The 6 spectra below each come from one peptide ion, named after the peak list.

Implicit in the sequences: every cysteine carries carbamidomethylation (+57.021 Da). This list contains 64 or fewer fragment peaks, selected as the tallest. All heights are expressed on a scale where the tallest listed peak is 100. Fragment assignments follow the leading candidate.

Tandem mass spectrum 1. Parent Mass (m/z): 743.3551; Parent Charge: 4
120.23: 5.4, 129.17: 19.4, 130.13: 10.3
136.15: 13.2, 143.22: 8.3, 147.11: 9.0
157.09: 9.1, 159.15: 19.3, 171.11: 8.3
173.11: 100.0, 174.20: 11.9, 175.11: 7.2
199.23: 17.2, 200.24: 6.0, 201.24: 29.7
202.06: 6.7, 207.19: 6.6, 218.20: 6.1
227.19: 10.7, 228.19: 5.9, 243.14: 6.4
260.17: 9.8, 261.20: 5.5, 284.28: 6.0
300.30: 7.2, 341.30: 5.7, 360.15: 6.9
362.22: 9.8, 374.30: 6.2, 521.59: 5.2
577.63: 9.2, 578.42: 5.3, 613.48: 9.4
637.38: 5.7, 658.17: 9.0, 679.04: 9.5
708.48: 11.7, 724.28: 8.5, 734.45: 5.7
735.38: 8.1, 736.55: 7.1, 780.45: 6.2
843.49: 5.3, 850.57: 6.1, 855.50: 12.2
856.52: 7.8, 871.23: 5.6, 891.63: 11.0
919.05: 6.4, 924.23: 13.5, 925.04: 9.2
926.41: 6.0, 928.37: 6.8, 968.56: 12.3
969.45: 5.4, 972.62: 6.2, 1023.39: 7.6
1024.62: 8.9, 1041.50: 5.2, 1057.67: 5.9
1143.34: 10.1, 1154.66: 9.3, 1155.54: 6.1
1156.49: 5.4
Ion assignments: 147.11 -> y1 +K, 362.22 -> y4 +GAS, 855.50 -> y8, 968.56 -> y9 +L, 1154.66 -> y10 +W, 679.04 -> y12++ +MA, 924.23 -> y24+++, 201.24 -> b2 +TV, 300.30 -> b3 +V, 129.17 -> y1-H2O, 173.11 -> a2, 613.48 -> y6 or y11++, 120.23 -> F immonium, 159.15 -> W immonium, 856.52 -> y8 13C, 969.45 -> y9 13C, 1155.54 -> y10 13C
Ranked matches:
- TVVCNIGHFDNEIDMAWLNKNHGASK (0.90)
Molecular formula: C128H196N38O40S2 | Order not fixed by the main ion series: T1-V2, C4-D14, M15-A16, N19-H22, G23-S25

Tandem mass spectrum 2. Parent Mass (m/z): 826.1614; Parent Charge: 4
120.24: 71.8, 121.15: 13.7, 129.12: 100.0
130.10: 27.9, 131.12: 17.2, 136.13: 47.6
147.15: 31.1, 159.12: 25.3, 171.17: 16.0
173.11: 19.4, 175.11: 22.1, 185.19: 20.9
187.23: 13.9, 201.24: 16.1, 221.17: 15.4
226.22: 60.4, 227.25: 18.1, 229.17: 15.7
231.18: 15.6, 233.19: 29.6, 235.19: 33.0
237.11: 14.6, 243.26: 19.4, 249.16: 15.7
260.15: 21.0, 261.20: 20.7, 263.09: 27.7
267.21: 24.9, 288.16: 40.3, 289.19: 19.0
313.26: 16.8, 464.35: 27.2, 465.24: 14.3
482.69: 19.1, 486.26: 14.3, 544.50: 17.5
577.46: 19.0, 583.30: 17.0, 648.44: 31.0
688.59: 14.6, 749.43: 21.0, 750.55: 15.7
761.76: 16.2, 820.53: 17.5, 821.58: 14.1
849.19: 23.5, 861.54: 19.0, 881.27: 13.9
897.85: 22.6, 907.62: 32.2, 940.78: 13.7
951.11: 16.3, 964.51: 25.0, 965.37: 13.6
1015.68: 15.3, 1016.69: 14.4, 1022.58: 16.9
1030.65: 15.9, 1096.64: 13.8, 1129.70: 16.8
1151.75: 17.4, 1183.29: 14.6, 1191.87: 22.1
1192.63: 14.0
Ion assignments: 147.15 -> y1 +K, 260.15 -> y2 +L, 464.35 -> y4 +GF, 577.46 -> y5 +I, 648.44 -> y6 +A, 749.43 -> y7 +T, 820.53 -> y8 +A, 907.62 -> y9 +S, 1022.58 -> y10 +D, 964.51 -> y17++, 1191.87 -> y21++, 159.12 -> b2 +GT, 129.12 -> y1-H2O, 288.16 -> b3-H2O, 120.24 -> F immonium, 136.13 -> Y immonium
Ranked matches:
- GTFFIEPKPMEPSKHQYDFDSATAIGFLK (0.90)
Molecular formula: C154H225N35O44S | Order not fixed by the main ion series: G1-T2, F3-K8, P9-P12, S13-F19, G26-F27

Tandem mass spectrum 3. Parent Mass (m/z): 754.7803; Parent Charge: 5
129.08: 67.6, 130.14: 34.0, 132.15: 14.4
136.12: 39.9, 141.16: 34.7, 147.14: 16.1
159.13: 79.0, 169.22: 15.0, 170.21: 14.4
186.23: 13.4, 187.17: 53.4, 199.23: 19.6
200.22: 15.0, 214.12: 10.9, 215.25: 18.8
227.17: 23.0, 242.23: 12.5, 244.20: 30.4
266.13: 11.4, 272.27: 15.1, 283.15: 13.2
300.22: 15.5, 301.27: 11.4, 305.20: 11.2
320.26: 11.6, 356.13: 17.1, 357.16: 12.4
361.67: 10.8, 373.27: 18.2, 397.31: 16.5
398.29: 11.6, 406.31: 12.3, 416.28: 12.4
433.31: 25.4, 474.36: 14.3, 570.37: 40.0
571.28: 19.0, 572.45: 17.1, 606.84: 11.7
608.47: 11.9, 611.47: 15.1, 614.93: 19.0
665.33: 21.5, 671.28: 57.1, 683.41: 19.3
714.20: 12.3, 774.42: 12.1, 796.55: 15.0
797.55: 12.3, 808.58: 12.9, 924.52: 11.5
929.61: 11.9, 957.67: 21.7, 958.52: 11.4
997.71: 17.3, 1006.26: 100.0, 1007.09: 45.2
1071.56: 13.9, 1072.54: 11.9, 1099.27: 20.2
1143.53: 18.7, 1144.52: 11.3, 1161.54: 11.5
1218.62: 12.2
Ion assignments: 147.14 -> y1 +K, 305.20 -> y3 +GT, 433.31 -> y4 +Q, 570.37 -> y5 +H, 683.41 -> y6 +I, 796.55 -> y7 +L, 924.52 -> y8 +Q, 1071.56 -> y9 +F, 1218.62 -> y10 +F, 1006.26 -> y18++, 671.28 -> y18+++, 1099.27 -> y20++ +GE, 611.47 -> b6, 774.42 -> b7 +Y, 1161.54 -> b11, 129.08 -> y1-H2O, 416.28 -> y4-NH3, 283.15 -> b3-H2O, 1143.53 -> b11-H2O, 665.33 -> y6-H2O or y18-H2O+++, 714.20 -> y12++ or y19+++, 957.67 -> y17++ or b18++, 136.12 -> Y immonium, 159.13 -> W immonium, 571.28 -> y5 13C, 1072.54 -> y9 13C, 1144.52 -> b11-H2O 13C
Ranked matches:
- DGKPVNYQTGTIIWGEPGTNSQHAFFQLIHQGTK (0.99)
Molecular formula: C170H253N47O51 | Order not fixed by the main ion series: D1-N6, Q8-T11, I12-W14, G15-E16, P17-A24, G32-T33

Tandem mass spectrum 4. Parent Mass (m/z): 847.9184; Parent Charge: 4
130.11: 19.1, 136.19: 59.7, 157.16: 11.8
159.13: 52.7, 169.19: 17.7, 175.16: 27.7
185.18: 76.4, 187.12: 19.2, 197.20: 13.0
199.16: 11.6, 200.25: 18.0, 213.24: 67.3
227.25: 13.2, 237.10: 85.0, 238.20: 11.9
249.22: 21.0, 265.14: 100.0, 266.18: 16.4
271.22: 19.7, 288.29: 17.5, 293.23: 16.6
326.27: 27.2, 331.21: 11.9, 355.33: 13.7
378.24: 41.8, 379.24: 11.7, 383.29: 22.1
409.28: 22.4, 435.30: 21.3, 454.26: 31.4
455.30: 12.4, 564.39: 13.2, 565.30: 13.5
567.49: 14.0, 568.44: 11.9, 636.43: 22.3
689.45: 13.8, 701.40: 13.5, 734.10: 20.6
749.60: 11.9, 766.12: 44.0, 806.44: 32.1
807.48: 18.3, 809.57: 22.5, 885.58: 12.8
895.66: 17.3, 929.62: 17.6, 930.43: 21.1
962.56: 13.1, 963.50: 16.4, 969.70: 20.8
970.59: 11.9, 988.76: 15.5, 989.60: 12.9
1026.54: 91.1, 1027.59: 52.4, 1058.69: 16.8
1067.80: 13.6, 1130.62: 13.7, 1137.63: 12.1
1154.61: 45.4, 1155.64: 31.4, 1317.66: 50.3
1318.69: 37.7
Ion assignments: 175.16 -> y1 +R, 288.29 -> y2 +I, 435.30 -> y3 +F, 564.39 -> y4 +E, 701.40 -> y5 +H, 766.12 -> y12++, 809.57 -> y13++ +S, 895.66 -> y15++ +TA, 988.76 -> y17++ +GE, 1067.80 -> y19++ +GT, 213.24 -> b2 +IV, 326.27 -> b3 +L, 689.45 -> b6 +AYE, 885.58 -> b8 +PV, 930.43 -> b18++, 157.16 -> y1-H2O, 271.22 -> y2-NH3, 1058.69 -> y19-H2O++, 969.70 -> b19-H2O++, 185.18 -> a2, 136.19 -> Y immonium, 159.13 -> W immonium
Ranked matches:
- IVLAYEPVWAIGTGETASPEQAQEM[Oxidation]HEFIR (0.99)
Molecular formula: C152H230N38O48S | Order not fixed by the main ion series: I1-V2, A4-E6, P7-V8, W9-I11, G12-T13, G14-E15, T16-A17, P19-M25

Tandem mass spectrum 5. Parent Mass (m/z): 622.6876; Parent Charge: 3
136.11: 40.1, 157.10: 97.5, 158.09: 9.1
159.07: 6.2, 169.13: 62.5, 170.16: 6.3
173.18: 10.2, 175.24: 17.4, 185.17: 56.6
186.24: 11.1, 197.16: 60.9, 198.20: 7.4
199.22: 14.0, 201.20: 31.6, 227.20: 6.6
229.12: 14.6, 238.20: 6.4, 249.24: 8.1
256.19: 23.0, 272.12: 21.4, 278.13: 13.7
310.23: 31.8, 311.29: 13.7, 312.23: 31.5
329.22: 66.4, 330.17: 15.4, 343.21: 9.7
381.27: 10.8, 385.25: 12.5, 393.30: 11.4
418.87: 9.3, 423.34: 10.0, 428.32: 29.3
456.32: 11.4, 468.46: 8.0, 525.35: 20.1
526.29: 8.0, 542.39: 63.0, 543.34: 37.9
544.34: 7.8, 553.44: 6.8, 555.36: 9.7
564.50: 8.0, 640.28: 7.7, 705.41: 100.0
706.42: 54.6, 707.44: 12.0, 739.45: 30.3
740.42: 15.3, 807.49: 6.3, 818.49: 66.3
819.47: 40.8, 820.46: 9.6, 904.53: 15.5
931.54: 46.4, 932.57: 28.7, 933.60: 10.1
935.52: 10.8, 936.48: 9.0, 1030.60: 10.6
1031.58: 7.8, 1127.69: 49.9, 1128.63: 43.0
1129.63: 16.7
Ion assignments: 175.24 -> y1 +R, 329.22 -> y3 +PG, 428.32 -> y4 +V, 542.39 -> y5 +N, 705.41 -> y6 +Y, 818.49 -> y7 +L, 931.54 -> y8 +I, 1030.60 -> y9 +V, 1127.69 -> y10 +P, 564.50 -> y10++, 185.17 -> b2 +AI, 256.19 -> b3 +A, 385.25 -> b4 +E, 456.32 -> b5 +A, 640.28 -> b7 +SP, 739.45 -> b8 +V, 418.87 -> b9++ +P, 935.52 -> b10 +V, 468.46 -> b10++, 238.20 -> b3-H2O, 157.10 -> y1-H2O or a2, 136.11 -> Y immonium, 706.42 -> y6 13C, 740.42 -> b8 13C, 819.47 -> y7 13C, 932.57 -> y8 13C, 1031.58 -> y9 13C, 1128.63 -> y10 13C
Ranked matches:
- AIAEASPVPVILYNVPGR (0.99)
Molecular formula: C86H140N22O24 | Order not fixed by the main ion series: A1-I2, S6-P7, P16-G17

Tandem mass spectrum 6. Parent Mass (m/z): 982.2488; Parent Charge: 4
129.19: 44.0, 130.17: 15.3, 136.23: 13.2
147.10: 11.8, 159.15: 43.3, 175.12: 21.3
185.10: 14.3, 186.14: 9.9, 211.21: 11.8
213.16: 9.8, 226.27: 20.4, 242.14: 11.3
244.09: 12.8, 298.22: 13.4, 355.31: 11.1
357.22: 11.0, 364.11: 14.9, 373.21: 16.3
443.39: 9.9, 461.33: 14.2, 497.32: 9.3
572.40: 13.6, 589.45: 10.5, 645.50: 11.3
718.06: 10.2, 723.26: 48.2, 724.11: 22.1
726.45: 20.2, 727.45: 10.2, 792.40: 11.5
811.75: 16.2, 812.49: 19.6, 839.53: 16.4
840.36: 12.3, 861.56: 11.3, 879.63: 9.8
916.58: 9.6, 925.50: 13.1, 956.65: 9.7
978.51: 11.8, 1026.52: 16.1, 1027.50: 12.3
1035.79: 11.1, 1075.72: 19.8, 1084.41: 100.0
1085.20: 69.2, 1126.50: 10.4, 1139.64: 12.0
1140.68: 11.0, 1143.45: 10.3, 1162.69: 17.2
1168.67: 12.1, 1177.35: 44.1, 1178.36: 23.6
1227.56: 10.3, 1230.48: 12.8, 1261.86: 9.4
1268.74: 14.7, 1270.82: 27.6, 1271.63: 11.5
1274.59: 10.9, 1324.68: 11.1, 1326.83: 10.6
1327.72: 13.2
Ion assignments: 175.12 -> y1 +R, 461.33 -> y4 +GTK, 589.45 -> y5 +Q, 726.45 -> y6 +H, 839.53 -> y7 +I, 1227.56 -> y10 +FQL, 1035.79 -> y18++, 1084.41 -> y19++ +P, 723.26 -> y19+++, 1177.35 -> y21++ +GE, 1326.83 -> y23++ +IW, 497.32 -> b5, 1274.59 -> b12, 572.40 -> y5-NH3 or b11-H2O++, 956.65 -> y16++ or y25+++, 136.23 -> Y immonium, 159.15 -> W immonium, 727.45 -> y6 13C
Ranked matches:
- DGKPVNYQTGTIIWGEPGTNSQHAFFQLIHQGTKR (0.90)
Molecular formula: C176H265N51O52 | Order not fixed by the main ion series: D1-V5, N6-I12, I13-W14, G15-E16, G18-F25, F26-L28, G32-K34

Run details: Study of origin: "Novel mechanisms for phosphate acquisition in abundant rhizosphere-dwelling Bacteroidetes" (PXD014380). The sample was taken from Flavobacterium sp. 316. enzyme=trypsin. Acquisition instrument: Orbitrap Fusion ETD. Fragments were measured at unit resolution, so match them within 0.5 m/z.